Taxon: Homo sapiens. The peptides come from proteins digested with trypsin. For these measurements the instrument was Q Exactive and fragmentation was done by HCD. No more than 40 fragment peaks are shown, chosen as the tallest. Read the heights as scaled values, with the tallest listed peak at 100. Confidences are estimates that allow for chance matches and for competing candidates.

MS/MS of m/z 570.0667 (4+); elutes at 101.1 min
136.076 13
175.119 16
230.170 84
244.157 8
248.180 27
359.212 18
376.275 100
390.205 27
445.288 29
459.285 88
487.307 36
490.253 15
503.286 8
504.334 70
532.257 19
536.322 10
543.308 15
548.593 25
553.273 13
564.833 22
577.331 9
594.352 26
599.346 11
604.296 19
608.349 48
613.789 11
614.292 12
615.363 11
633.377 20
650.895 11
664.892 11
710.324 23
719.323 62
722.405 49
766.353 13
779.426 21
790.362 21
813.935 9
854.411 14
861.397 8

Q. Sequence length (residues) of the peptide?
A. A total of 15 residues.

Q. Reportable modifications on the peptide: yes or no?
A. Modified: yes (a TMT 6/10/11-plex tag on the N-terminus, carbamidomethylation on C1, a TMT 6/10/11-plex tag on K4 and a TMT 6/10/11-plex tag on K15).

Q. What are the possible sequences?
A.
1) (tmt)-C(cam)IGK(tmt)PGGSLDNSEQK(tmt) | very strong, 99%

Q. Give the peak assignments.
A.
mz,ion
376.275,y1
459.285,b4++
230.170,tag ion
504.334,y2
722.405,b10++
608.349,b8++
487.307,y2-NH3
564.833,b7++
779.426,b11++
633.377,y3
664.892,b9++
599.346,b8-H2O++
615.363,y3-H2O
536.322,b6++
813.935,b12-H2O++
244.157,y2-NH3++
503.286,b2

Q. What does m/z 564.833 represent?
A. m/z 564.833 is b7++: the first 7 residues (CIGKPGG), charge 2+.